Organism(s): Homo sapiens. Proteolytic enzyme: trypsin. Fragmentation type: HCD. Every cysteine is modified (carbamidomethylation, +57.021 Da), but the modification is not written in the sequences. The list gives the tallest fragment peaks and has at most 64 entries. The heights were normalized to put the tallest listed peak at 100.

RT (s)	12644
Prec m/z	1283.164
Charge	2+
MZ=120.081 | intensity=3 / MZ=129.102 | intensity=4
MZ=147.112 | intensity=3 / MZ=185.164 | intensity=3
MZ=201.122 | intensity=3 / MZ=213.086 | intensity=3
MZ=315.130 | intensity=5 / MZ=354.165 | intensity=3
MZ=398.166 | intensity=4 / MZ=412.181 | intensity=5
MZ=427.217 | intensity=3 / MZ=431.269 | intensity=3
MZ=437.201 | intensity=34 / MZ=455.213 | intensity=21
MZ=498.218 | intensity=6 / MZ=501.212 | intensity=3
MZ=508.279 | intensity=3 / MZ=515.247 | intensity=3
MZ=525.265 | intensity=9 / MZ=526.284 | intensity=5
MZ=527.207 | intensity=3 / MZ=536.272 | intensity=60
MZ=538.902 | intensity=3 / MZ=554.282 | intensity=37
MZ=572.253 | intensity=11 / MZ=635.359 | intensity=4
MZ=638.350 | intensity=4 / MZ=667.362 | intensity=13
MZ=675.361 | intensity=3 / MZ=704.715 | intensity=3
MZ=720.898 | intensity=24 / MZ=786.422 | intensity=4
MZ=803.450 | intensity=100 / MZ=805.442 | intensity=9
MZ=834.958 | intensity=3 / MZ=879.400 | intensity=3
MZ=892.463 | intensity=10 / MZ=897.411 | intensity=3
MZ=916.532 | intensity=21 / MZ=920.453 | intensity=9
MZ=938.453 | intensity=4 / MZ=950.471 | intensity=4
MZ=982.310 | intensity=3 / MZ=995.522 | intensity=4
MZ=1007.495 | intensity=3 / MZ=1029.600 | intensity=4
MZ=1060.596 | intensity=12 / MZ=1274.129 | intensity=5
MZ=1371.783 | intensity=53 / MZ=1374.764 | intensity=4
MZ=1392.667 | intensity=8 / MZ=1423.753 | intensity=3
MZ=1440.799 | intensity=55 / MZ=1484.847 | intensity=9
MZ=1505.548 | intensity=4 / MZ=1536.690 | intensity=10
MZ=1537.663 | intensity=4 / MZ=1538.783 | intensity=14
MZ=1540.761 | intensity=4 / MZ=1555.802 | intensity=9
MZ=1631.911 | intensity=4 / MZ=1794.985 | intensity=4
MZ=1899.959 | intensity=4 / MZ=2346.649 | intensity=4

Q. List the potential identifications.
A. [-17.0265]-QLETVLDDLDPENALLPAGFRQK
Chance of being right: 0.99

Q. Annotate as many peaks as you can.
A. [(120.08, "imm F"), (129.10, "y1-H2O+"), (147.11, "y1+"), (201.12, "internal TV"), (213.09, "internal DP"), (315.13, "internal ENA"), (354.17, "b3+"), (412.18, "internal PENA"), (427.22, "a4+"), (431.27, "y3+"), (437.20, "b4-H2O+"), (455.21, "b4+"), (525.27, "internal PENAL"), (526.28, "a5+"), (536.27, "b5-H2O+"), (554.28, "b5+"), (635.36, "y5+"), (638.35, "internal PENALL"), (667.36, "b6+"), (720.90, "y13++"), (786.42, "y7-NH3+"), (803.45, "y7+"), (834.96, "y15++"), (879.40, "b8-H2O+"), (892.46, "y16++"), (897.41, "b8+"), (916.53, "y8+"), (1423.75, "y13-NH3+"), (1440.80, "y13+"), (1536.69, "b14+"), (1538.78, "y14-NH3+"), (1555.80, "y14+")]

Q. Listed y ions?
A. y1, y3, y5, y7, y8, y13, y14, y15 and y16.

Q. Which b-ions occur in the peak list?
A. b3, b4, b5, b6, b8 and b14.

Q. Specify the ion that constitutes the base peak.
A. m/z 803.450 is due to y7+, that is, the last 7 residues (PAGFRQK), charge 1+.

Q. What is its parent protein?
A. Tropomodulin-3 (TMOD3, Q9NYL9), residues 31 to 53.